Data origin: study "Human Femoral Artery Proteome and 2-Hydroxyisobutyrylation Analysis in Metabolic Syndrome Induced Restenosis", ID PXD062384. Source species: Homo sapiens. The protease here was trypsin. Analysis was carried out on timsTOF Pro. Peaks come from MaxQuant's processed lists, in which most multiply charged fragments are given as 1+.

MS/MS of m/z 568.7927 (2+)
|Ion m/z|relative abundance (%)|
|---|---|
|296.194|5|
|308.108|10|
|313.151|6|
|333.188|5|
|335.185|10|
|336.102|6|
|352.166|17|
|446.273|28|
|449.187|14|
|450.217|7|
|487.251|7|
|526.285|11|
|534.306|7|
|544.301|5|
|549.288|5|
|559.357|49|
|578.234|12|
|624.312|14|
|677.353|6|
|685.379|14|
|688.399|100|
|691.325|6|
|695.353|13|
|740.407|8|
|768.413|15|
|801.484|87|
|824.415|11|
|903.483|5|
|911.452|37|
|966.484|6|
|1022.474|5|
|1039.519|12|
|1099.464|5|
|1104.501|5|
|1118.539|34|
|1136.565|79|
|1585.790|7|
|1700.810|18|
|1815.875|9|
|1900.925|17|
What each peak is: 333.188 = y3, 446.273 = y4, 559.357 = y5, 688.399 = y6, 801.484 = y7, 336.102 = b2, 449.187 = b3, 578.234 = b4, 691.325 = b5, 308.108 = a2
Candidates:
1) C[Cysteinyl]LIEILASR (0.85)
Modifications: cysteinylation on C1
Explained intensity: 44%
Bond coverage: 5 of 8
Measured neutral mass: 1135.571 Da
Stretches of unproven order: C1-L2, A7-R9